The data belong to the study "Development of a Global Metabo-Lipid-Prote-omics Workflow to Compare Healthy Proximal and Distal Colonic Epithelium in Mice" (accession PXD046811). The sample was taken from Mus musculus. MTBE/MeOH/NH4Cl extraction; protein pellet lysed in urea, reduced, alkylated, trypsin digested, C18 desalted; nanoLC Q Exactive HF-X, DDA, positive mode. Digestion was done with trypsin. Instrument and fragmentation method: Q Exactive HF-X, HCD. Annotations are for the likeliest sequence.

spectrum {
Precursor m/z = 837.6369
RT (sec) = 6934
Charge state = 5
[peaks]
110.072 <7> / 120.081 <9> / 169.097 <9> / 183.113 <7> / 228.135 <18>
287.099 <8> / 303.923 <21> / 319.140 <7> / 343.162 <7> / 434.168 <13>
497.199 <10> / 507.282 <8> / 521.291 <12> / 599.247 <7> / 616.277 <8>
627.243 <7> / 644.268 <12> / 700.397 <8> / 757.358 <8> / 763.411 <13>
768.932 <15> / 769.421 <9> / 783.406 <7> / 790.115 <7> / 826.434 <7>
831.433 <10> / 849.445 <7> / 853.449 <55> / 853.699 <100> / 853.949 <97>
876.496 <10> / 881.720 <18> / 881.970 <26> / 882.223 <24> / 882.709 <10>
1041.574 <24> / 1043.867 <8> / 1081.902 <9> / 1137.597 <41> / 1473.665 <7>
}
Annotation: 763.411 -> y7, 876.496 -> y8 +L, 507.282 -> y9++ +H, 768.932 -> y14++, 1043.867 -> y28+++, 1137.597 -> y31+++ +PAL, 228.135 -> b2 +LN, 343.162 -> b3 +D, 497.199 -> b5-NH3, 644.268 -> b6-NH3, 757.358 -> b7-NH3, 287.099 -> int. NDG, 319.140 -> int. GNF, 434.168 -> int. DGNF, 110.072 -> H immonium, 120.081 -> F immonium
Peptide matches:
* LNDGNFIPALGFGTYKPEEVNENKPLEAIHLALEAGFR - 0.60